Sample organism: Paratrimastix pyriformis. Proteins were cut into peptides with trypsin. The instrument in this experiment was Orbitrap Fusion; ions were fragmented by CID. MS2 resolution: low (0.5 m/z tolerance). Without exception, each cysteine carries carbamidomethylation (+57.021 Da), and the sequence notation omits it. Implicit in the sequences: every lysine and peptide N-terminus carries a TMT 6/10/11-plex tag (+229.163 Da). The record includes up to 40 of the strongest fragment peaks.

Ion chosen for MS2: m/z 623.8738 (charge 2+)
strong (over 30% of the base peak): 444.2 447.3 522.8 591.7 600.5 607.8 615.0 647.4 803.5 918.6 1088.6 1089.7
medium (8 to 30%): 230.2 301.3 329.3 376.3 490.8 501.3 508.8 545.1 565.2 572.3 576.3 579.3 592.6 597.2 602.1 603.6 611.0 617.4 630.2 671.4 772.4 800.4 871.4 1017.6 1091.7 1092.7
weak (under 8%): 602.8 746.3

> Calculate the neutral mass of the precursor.
Mass (neutral) 1245.733 Da, computed as (m/z − 1.00728) × 2.

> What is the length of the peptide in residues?
Its length is 8 residues.

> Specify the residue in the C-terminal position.
Residue: lysine (K).

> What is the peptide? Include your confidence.
VDGVAEAK [high]

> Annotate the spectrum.
y1 (376.3), y2 (447.3), y3 (576.3), y4 (647.4), y5 (746.3), y6 (803.5), y7 (918.6), b1 (329.3), b2 (444.2), b3 (501.3), b4 (600.5), b5 (671.4), b6 (800.4), b7 (871.4), a1 (301.3), a4 (572.3), precursor-H2O 2+ (615.0)

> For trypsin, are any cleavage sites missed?
There are none.

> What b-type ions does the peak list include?
b1, b2, b3, b4, b5, b6 and b7.